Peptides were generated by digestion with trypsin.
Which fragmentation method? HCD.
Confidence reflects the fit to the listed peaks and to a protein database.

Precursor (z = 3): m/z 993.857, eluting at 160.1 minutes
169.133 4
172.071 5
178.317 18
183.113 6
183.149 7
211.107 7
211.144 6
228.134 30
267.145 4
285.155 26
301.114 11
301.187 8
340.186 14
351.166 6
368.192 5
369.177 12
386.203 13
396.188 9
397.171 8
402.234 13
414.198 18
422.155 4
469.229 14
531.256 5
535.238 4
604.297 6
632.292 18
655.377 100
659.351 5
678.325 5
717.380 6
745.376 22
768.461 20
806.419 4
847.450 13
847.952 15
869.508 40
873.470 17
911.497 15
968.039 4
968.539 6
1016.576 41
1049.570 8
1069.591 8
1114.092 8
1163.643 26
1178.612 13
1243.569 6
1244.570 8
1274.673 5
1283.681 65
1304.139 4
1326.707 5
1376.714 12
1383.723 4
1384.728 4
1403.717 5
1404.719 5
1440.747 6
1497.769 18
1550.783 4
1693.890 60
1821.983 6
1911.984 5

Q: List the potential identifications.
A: LNGEPLEEYLKPVGGGYFFTLPGVTGPK
Confidence: confident, 99%

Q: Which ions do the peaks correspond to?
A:
655.377: y(7)
1283.681: y(24) 2+
1693.890: y(17)
1016.576: y(10)
869.508: y(9)
228.134: b(2)
1163.643: y(11)
285.155: b(3)
745.376: int. PLEEYL
768.461: y(8)
414.198: b(4)
1497.769: y(15)
632.292: int. PLEEY
911.497: y(18) 2+
847.952: y(17) 2+ M+1
340.186: int. EPL
469.229: int. EPLE
402.234: y(4)
847.450: y(17) 2+
1178.612: y(22) 2+
386.203: a(4)
1376.714: y(26) 2+
301.114: int. NGE
396.188: b(4)-H2O
397.171: b(4)-NH3
301.187: y(3)
1049.570: y(20) 2+
1114.092: y(21) 2+
183.149: int. PL-CO
211.107: b(2)-NH3
1821.983: y(18)
211.144: int. PL
1440.747: y(14)
968.539: y(19) 2+ M+1
1274.673: y(24)-H2O 2+
172.071: int. NG
531.256: int. PVGGGY
1326.707: y(12)
368.192: int. PVGGG
267.145: b(3)-H2O
535.238: int. LEEY
422.155: int. EEY
1384.728: b(12) M+1
968.039: y(19) 2+
1383.723: b(12)